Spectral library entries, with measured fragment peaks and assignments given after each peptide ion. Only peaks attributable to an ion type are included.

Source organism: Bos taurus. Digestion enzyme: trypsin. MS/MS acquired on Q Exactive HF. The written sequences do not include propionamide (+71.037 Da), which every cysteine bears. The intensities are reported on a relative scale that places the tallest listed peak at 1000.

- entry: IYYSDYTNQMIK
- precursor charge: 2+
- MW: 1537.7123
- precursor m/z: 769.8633
Mass	RelativeIntensity	assignment
130.09	52	y1-NH3
136.08	995	Imm-Y
147.11	119	y1
223.11	94	YS-CO internal
243.11	25	NQ internal
249.16	1000	a2
251.10	88	YS internal
260.20	58	y2
277.15	482	b2
299.14	117	YY-CO internal
327.13	58	YY internal
348.12	33	YSD-H2O internal
366.13	43	YSD internal
391.24	55	y3
440.22	44	b3
475.20	39	TNQM internal
529.19	27	YYSD internal
633.34	73	y5
897.45	196	y7
1012.47	144	y8
1099.51	387	y9
1262.57	408	y10
1425.64	54	y11
Probability: 99%

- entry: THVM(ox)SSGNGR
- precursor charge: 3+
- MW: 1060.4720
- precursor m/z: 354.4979
Mass	RelativeIntensity	assignment
74.06	164	a1
87.06	63	Imm-N
110.07	165	Imm-H
111.06	73	b2-H2O²⁺
112.09	79	Imm-R-NH3
175.12	157	y1
215.11	90	y2-NH3
232.14	211	y2
237.13	72	HV internal
239.11	471	b2
243.11	114	b4²⁺
245.62	117	y5²⁺
329.16	151	y3-NH3
338.18	737	b3
346.18	266	y3
403.20	1000	y4
485.22	203	b4
490.24	185	y5
554.24	131	b5-H2O
577.27	123	y6
Probability: 99%

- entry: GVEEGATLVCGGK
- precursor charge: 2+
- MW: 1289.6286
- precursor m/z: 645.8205
Mass	RelativeIntensity	assignment
102.06	248	Imm-E
129.10	1000	a2
147.11	80	y1
157.10	732	b2
204.13	75	y2
231.10	99	EE-CO internal
241.08	172	EE-H2O internal
259.09	139	EE internal
261.16	182	y3
286.14	267	b3
298.10	115	EEG-H2O internal
316.11	90	EEG internal
429.73	81	y9-H2O²⁺
435.20	667	y4
534.27	347	y5
637.31	110	prec-NH3²⁺
748.41	406	y7
876.46	610	y9
987.50	86	y10-H2O
1005.50	198	y10
Probability: 99%

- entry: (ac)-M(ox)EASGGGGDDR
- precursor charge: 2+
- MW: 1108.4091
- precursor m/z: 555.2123
Mass	RelativeIntensity	assignment
145.06	72	SG internal
162.06	86	a1
175.12	139	y1
190.05	1000	b1
201.09	37	EA internal
255.10	133	b2-CH4SO
259.10	35	SGGG internal
290.14	260	y2
319.10	337	b2
390.13	112	b3
519.22	77	y5
576.24	133	y6
633.25	278	y7
720.29	495	y8
791.33	164	y9
902.37	38	y10-H2O
920.36	264	y10
Probability: 99%

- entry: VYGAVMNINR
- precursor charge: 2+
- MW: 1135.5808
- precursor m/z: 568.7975
Mass	RelativeIntensity	assignment
86.10	118	Imm-L/I
136.08	798	Imm-Y
158.09	29	y1-NH3
171.11	26	AV internal
175.12	148	y1
221.09	82	YG internal
228.13	49	NI internal
235.14	961	a2
246.09	23	MN internal
263.14	204	b2
272.14	58	y2-NH3
289.16	97	y2
292.13	101	YGA internal
302.15	55	b3-H2O
320.16	289	b3
359.17	22	MNI internal
363.20	117	a4
391.20	116	b4
499.26	23	y4-NH3
516.29	144	y4
647.33	408	y5
746.40	340	y6
817.43	104	y7
874.45	1000	y8
1037.51	126	y9
Probability: 99%